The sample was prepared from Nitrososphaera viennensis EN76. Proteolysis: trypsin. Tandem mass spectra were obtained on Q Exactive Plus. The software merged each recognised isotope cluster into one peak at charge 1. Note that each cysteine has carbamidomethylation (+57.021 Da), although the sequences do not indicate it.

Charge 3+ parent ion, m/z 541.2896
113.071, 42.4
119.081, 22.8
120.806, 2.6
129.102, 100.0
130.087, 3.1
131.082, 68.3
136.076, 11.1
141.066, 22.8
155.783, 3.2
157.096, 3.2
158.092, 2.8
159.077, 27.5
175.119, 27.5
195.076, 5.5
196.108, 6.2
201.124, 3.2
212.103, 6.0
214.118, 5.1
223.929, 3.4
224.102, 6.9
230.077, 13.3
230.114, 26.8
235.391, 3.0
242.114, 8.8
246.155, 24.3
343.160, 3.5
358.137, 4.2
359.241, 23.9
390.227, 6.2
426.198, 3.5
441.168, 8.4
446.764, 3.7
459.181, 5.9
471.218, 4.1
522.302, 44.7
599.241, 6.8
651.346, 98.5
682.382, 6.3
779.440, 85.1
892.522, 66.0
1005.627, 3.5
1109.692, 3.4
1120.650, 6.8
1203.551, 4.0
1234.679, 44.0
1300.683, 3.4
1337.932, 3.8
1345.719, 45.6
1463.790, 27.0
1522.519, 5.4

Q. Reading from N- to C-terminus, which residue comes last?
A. That is arginine (R).

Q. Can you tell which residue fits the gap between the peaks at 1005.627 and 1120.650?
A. Between the peaks lies a gap of 115.023, matching aspartate (D), for which the residue mass is 115.027.

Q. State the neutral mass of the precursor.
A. Neutral mass: 1620.847 Da; formula: (m/z − 1.00728) × 3.

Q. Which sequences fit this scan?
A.
1. GTTQNDILKEYIAR, probability 0.99

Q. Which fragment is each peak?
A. 131.082: a2 | 136.076: Y immonium | 141.066: b2-H2O | 158.092: y1-NH3 | 159.077: b2 | 175.119: y1 | 212.103: internal TQ-H2O | 230.077: internal ND | 230.114: internal TQ | 242.114: b3-H2O | 246.155: y2 | 343.160: internal NDI | 358.137: internal QND | 359.241: y3 | 390.227: y6^2 | 446.764: y7^2 | 459.181: internal TQND | 471.218: internal QNDI | 522.302: y4 | 599.241: b6-H2O | 651.346: y5 | 779.440: y6 | 892.522: y7 | 1005.627: y8 | 1120.650: y9 | 1234.679: y10 | 1345.719: y11-NH3 | 1463.790: y12

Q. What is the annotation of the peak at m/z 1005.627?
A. m/z 1005.627: y8, the last 8 residues (ILKEYIAR), charge 1+.

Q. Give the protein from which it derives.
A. Methylmalonyl-CoA mutase, large subunit (mut, A0A060HUM7), residues 170 to 183.

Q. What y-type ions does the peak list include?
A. y1, y2, y3, y4, y5, y6, y7, y8, y9, y10 and y12.